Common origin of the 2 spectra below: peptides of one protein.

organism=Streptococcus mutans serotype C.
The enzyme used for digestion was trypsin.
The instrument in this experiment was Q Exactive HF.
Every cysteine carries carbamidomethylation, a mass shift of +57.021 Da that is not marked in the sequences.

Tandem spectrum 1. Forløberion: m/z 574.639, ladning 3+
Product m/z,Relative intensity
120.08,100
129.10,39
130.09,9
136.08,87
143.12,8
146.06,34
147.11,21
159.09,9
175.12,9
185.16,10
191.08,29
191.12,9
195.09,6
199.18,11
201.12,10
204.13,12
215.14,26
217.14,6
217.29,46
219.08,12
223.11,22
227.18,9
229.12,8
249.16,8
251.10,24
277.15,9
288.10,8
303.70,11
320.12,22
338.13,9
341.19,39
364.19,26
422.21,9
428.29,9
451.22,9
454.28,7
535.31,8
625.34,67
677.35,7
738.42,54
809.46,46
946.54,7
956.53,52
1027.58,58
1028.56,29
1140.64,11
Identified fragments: y1 +K (147.11), y2 +G (204.13), y3 +H (341.19), y4 +L (454.28), y6 +GN (625.34), y7 +L (738.42), y8 +A (809.46), y9 +F (956.53), y10 +A (1027.58), y11 +L (1140.64), b2 +MS (219.08), y1-H2O (129.10), y1-NH3 (130.09), b3-H2O (288.10), a2 (191.08), internal LL-CO (199.18), internal SY-CO (223.11), internal LL (227.18), internal YL-CO (249.16), internal SY (251.10), internal YL (277.15), internal SSY-H2O (320.12), internal SSY (338.13), internal SYL (364.19), internal GNLH (422.21), internal SSYL (451.22), imm F (120.08), imm Y (136.08)
Match: MSSYLLAFALGNLHGK, 99%

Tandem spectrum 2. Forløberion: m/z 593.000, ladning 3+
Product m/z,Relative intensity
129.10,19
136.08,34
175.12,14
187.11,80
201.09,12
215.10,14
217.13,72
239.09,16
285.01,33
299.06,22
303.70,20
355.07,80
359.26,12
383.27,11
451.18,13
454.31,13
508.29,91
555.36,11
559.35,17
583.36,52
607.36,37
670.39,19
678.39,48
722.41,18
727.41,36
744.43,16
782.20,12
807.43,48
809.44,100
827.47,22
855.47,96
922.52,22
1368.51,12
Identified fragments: y3 +LVK (359.26), y5 +AE (559.35), y6 +Y (722.41), y7 +S (809.44), y8 +I (922.52), b3 +RLL (383.27), b4 +A (454.31), b5 +E (583.36), b6 +S (670.39), b7 +G (727.41), b8 +Q (855.47), y1-H2O (129.10), b15-NH3++ (807.43), a5 (555.36), a8 (827.47), internal AE (201.09), internal SYAE (451.18), imm Y (136.08)
Match: RLLAESGQISYAELVK, 99%

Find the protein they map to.
Aminopeptidase (IGS65_002615, A0AAX1K4D9).

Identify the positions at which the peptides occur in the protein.
MSSYLLAFALGNLHGK (181-196), RLLAESGQISYAELVK (555-570).

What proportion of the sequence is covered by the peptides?
Out of 849 residues, 32; that is 4%.